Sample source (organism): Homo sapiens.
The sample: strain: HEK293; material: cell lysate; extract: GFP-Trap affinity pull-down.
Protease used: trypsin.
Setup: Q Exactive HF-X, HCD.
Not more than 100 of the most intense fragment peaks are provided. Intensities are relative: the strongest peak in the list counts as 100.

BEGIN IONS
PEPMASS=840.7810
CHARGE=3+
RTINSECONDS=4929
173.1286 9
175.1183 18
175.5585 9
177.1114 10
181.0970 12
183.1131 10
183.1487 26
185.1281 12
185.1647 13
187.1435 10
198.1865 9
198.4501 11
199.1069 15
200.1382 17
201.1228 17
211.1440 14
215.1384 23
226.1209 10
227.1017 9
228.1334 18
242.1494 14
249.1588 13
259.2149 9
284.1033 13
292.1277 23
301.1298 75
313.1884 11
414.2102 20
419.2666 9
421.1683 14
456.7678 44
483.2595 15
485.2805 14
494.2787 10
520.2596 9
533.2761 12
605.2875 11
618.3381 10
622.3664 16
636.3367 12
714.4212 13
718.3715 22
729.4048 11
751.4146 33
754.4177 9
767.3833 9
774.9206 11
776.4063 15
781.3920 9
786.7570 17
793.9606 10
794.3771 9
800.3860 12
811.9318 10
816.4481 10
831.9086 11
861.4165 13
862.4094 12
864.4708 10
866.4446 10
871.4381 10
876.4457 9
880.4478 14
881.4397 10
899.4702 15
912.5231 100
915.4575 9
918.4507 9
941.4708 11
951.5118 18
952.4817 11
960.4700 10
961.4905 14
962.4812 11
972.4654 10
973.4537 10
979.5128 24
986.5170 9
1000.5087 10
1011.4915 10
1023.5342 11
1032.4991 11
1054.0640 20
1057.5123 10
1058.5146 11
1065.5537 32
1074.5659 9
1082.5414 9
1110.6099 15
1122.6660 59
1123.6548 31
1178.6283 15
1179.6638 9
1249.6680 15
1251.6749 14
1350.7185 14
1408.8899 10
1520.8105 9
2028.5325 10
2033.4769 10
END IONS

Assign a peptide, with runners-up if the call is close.
YHLADSLVTGITALNSIEGVYRK
Posterior probability: 90%
Runners-up: none

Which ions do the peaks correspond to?
622.3664 y5 | 751.4146 y6 | 864.4708 y7 | 951.5118 y8 | 1065.5537 y9 | 533.2761 y9(2+) | 1249.6680 y11 | 1350.7185 y12 | 1520.8105 y14 | 1054.0640 y20(2+) | 1110.6099 y21(2+) | 301.1298 b2 | 414.2102 b3 | 800.3860 b7 | 899.4702 b8 | 1000.5087 b9 | 1057.5123 b10 | 636.3367 b12(2+) | 881.4397 b8-H2O | 520.2596 b10-H2O(2+) | 776.4063 b15-H2O(2+) | 876.4457 b17-H2O(2+) | 941.4708 b18-NH3(2+) | 1178.6283 b22-H2O(2+) | 1058.5146 b10 13C

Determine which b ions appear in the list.
b2, b3, b7, b8, b9, b10 and b12.

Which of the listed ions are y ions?
y5, y6, y7, y8, y9, y11, y12, y14, y20 and y21.

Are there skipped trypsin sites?
Total missed: 1 (after R22).